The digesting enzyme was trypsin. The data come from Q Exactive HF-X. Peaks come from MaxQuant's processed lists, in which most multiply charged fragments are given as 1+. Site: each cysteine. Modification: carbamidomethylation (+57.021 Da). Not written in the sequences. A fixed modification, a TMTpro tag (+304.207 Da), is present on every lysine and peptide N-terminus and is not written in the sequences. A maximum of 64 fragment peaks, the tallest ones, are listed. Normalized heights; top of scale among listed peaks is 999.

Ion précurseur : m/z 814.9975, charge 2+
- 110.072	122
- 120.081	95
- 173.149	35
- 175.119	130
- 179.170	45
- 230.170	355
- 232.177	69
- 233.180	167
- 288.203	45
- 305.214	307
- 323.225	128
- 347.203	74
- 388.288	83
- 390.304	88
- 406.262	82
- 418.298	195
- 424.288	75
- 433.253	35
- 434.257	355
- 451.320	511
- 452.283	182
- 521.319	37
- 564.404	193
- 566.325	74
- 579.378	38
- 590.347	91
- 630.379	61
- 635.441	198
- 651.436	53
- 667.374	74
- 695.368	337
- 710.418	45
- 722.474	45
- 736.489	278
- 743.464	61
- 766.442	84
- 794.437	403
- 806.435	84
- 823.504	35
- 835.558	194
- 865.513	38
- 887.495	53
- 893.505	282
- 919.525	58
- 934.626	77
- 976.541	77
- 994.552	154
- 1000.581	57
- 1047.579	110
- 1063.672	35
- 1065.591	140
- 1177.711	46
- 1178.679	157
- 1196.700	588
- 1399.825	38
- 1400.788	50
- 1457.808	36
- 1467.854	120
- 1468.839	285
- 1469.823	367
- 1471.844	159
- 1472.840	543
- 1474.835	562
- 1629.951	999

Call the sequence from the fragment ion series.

The uncharged mass of the precursor at m/z 814.9975 (2+) is 1627.980 Da.

y series, read from the C-terminus, beginning at water plus a proton (19.018):
y1 451.320: +432.302 = K(+304.21)
y2 564.404: +113.084 = L/I
y3 635.441: +71.037 = A
y4 736.489: +101.048 = T
y5 835.558: +99.069 = V
y6 934.626: +99.068 = V
y7 1063.672: +129.046 = E
y8 1177.711: +114.039 = N
Between the last y ion and the whole peptide (MH+): 451.28 = F with the terminal +304.21

b series (read from the N-terminus; start 1.007, a proton):
b1 452.283: +451.276 = F with the terminal +304.21
b2 566.325: +114.042 = N
b3 695.368: +129.043 = E
b4 794.437: +99.069 = V
b5 893.505: +99.068 = V
b6 994.552: +101.047 = T
b7 1065.591: +71.039 = A
b8 1178.679: +113.088 = L/I
From the last b ion up to MH+ less water: 432.30 = K(+304.21)

The match is FNEVVTALK (calculated mass 1627.979 Da). The ladders do not distinguish L from I.

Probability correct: 99%
Ions assigned: {"120.081": "immonium F", "305.214": "intact tag", "424.288": "a1", "451.320": "y1", "452.283": "b1", "564.404": "y2", "566.325": "b2", "635.441": "y3", "667.374": "a3", "695.368": "b3", "736.489": "y4", "766.442": "a4", "794.437": "b4", "835.558": "y5", "865.513": "a5", "893.505": "b5", "934.626": "y6", "976.541": "b6-H2O", "994.552": "b6", "1047.579": "b7-H2O", "1063.672": "y7", "1065.591": "b7", "1177.711": "y8", "1178.679": "b8"}